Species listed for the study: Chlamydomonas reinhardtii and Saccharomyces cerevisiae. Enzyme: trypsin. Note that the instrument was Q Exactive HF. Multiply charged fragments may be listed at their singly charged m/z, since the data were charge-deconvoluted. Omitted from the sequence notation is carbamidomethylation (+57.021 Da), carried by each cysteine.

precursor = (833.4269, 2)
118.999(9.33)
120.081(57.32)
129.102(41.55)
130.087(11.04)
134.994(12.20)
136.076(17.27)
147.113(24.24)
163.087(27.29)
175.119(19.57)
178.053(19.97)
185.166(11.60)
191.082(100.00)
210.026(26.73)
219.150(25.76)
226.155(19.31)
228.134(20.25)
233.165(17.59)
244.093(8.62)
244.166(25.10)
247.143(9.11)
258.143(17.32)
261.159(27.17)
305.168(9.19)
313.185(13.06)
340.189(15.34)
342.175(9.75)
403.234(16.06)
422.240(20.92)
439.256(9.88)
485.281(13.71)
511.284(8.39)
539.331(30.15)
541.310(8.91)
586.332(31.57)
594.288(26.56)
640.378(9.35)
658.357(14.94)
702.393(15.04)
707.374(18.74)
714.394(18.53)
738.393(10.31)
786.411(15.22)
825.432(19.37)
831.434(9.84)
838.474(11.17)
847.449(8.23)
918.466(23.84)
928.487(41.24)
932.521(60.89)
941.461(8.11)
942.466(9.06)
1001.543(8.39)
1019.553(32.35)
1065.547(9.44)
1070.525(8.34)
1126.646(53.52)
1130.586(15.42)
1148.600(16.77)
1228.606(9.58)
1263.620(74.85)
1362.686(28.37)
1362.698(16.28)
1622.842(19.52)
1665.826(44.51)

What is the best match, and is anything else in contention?
(+43.01)-FLVDESPKIGDFQK (90%)

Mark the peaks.
147.113: y1, 422.240: y3, 594.288: y5, 707.374: y6, 932.521: y8, 1019.553: y9, 1148.600: y10, 1263.620: y11, 1362.686: y12, 738.393: y13++, 191.082: b1, 403.234: b3, 129.102: y1-H2O, 130.087: y1-NH3, 258.143: y2-NH3, 1001.543: y9-H2O, 1130.586: y10-H2O, 942.466: b8-NH3, 163.087: a1, 226.155: internal PK, 313.185: internal SPK, 658.357: internal PKIGDF, 120.081: imm. F

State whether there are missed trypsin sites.
Missed sites: 1, after K8.

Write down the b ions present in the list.
b1 and b3.